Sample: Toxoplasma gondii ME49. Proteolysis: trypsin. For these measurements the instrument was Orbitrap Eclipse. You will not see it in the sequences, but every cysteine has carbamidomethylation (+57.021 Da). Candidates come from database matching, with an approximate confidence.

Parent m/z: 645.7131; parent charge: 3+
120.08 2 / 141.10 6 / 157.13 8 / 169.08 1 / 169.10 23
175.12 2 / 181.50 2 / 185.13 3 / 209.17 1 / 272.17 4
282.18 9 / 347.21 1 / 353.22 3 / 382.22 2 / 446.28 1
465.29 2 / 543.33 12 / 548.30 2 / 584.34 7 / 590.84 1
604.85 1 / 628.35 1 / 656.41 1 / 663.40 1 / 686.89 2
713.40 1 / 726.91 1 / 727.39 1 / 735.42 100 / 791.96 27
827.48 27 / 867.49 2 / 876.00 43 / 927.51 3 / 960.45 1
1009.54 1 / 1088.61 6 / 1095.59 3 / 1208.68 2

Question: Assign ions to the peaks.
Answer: 120.08 F immonium, 141.10 int PA-CO, 157.13 a2, 169.10 int PA, 175.12 y1, 185.13 b2, 272.17 y5++, 282.18 b3, 347.21 y3, 353.22 b4, 382.22 int PQR, 543.33 y5, 584.34 y16+++, 656.41 y6, 663.40 int PALPQR, 686.89 y12++, 735.42 y13++, 791.96 y14++, 827.48 y15++, 867.49 y16-NH3++, 876.00 y16++, 1088.61 y10

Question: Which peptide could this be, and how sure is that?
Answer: ALPALPQRPTSFLPVTAR (confidence 99%)